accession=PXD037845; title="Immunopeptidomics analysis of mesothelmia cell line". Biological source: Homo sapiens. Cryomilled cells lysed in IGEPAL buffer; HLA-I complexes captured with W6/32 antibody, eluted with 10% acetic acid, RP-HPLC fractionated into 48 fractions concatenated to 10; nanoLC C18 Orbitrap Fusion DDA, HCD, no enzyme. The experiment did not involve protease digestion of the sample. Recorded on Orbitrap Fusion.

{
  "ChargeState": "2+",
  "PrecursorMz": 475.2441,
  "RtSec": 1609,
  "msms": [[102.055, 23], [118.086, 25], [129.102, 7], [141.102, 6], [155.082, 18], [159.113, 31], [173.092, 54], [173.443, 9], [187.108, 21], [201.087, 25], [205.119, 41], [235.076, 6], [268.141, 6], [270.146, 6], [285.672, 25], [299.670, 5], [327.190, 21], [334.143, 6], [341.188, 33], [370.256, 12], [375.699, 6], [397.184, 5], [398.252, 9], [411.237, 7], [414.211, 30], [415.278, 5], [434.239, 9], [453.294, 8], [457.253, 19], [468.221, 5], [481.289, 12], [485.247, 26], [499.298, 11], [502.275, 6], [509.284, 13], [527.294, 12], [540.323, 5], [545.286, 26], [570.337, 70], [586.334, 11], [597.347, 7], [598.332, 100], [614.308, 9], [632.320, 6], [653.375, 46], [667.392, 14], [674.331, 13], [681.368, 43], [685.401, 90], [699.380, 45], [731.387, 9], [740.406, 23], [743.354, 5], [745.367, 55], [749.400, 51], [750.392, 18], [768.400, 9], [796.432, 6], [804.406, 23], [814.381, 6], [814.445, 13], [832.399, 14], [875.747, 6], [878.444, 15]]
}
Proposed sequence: AEGRALM[+15.9949]SV (confident)
Elemental formula: C38H68N12O14S
Calculated mass: 948.4699 Da
Intensity explained: 60%
Cleavages seen: 7 of 8
Protein match: Probable ATP-dependent RNA helicase DDX41 (DDX41, Q9UJV9)
Protein positions: 121-129
Organism: Homo sapiens
Neutral mass: 948.474 Da
Peak identities:
102.055 E immonium
118.086 y1
173.092 a2
187.108 y2-H2O
201.087 b2
205.119 y2
299.670 b6^2
334.143 y3-H2O
397.184 b4-NH3
398.252 internal-GRAL
414.211 b4
457.253 a5
468.221 b5-NH3
485.247 b5
570.337 a6
598.332 b6
681.368 b7-CH4SO
685.401 y7-CH4SO
731.387 y7-H2O
745.367 b7
749.400 y7
768.400 b8-CH4SO
804.406 a8
814.445 y8-CH4SO
832.399 b8
878.444 y8